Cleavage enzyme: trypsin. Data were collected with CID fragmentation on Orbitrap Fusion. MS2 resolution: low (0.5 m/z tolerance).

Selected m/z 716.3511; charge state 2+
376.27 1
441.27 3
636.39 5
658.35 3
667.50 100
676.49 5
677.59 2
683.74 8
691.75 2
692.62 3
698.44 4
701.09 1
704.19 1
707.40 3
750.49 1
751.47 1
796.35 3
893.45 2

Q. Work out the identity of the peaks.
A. 376.27 = y1 +K(+229.16), 636.39 = y3 +ME, 893.45 = y6 +AAD, 796.35 = b6, 441.27 = b3-98, 698.44 = b6-98, 667.50 = prec-98^2, 707.40 = prec-18^2

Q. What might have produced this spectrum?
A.
* (+229.16)-AAS(+79.97)AADMEK(+229.16) (prob. 0.99)

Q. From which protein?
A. Brain-enriched guanylate kinase-associated (Begain, F8WIG2), residues 14 to 22.

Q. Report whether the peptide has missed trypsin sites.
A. No.